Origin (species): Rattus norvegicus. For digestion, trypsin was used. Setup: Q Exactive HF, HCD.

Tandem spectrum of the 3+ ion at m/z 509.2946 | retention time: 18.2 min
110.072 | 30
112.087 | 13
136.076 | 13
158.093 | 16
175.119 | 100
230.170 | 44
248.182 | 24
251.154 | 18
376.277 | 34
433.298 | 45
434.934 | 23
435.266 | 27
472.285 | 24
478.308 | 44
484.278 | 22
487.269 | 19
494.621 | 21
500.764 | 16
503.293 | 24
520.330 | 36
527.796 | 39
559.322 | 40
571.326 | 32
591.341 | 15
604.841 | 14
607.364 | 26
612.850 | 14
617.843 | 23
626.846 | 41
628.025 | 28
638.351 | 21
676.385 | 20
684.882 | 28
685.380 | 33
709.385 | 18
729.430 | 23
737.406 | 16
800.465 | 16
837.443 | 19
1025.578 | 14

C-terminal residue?
Arginine (R).

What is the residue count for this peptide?
Its length is 13 residues.

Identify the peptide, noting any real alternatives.
(+229.16)-DRPGAAGISPTVR (prob. 0.99)

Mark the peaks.
175.119 -> y1 | 230.170 -> intact tag | 626.846 -> b11^2 | 559.322 -> y5 | 527.796 -> b9^2 | 503.293 -> precursor-H2O^3 | 472.285 -> y4 | 617.843 -> b11-H2O^2 | 729.430 -> y7 | 484.278 -> b8^2 | 638.351 -> b4-NH3 | 676.385 -> b12^2 | 837.443 -> b7-NH3 | 251.154 -> b2^2 | 709.385 -> b5-NH3 | 800.465 -> y8 | 158.093 -> y1-NH3 | 591.341 -> y12^2 | 1025.578 -> y11 | 112.087 -> imm(R-NH3)